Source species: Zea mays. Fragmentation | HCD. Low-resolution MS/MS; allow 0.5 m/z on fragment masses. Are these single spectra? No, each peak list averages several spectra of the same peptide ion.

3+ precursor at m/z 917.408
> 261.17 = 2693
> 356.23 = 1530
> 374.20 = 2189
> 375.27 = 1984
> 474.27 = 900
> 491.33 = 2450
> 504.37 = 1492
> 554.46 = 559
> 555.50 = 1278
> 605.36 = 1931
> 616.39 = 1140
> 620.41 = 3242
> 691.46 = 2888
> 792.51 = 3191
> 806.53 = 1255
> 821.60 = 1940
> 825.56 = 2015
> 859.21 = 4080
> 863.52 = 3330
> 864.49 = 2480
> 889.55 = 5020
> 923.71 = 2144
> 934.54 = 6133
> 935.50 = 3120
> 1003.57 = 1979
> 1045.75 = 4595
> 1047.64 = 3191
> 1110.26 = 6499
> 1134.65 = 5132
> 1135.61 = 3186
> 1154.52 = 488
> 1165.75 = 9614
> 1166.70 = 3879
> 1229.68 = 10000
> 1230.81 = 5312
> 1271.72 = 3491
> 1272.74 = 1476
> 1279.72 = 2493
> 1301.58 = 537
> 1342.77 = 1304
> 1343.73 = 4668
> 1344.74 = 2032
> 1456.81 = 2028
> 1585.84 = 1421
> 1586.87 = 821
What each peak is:
504.37	a5+
616.39	y18+++
620.41	y6+
691.46	y7+
792.51	y8+
859.21	y17++
863.52	y9+
923.71	y18++
934.54	y10+
935.50	y10+ M+1
1045.75	y20++
1047.64	y11+
1110.26	y21++
1134.65	y12+
1135.61	y12+ M+1
1165.75	y22-H2O++ or b10+
1271.72	y13+
1272.74	y13+ M+1
1342.77	y14+
1456.81	y15+
1585.84	y16+
1586.87	y16+ M+1
Best match: AAFLEEDEEMENAHSIAATAGDTEAK
Chance of being right: 99%
Close rivals: -
PTMs: none; Molecular formula: C114H176N30O47S; Theoretical neutral mass: 2749.2025 Da; Explained intensity: 55%; Backbone bonds with an ion: 15 of 25